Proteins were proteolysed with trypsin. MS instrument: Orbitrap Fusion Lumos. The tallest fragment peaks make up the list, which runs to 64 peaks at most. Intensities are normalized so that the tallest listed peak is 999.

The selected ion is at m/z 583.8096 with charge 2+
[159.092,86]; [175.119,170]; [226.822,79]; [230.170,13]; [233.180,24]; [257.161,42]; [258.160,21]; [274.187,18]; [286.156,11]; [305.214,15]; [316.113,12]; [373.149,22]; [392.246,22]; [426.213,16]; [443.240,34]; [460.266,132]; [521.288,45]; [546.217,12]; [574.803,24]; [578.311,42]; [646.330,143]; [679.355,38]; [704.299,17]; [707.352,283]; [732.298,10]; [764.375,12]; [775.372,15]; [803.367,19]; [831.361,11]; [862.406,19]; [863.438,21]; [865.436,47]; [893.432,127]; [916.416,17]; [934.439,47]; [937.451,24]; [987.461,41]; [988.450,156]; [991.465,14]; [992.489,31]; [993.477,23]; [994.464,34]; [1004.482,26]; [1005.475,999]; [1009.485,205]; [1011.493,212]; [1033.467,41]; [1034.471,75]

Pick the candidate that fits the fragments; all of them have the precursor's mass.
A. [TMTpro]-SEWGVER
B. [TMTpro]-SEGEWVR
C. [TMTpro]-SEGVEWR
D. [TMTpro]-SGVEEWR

B = [TMTpro]-SEGEWVR.

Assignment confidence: near certain, 99%
Annotated peaks: 159.092 = immonium W; 175.119 = y1+; 257.161 = y2-NH3+; 274.187 = y2+; 286.156 = y4-H2O++; 305.214 = tag ion; 316.113 = int. EGE; 373.149 = int. GEW; 392.246 = b1+; 443.240 = y3-NH3+; 460.266 = y3+; 521.288 = b2+; 574.803 = prec-H2O++; 578.311 = b3+; 646.330 = y5+; 679.355 = a4+; 707.352 = b4+; 775.372 = y6+; 865.436 = a5+; 893.432 = b5+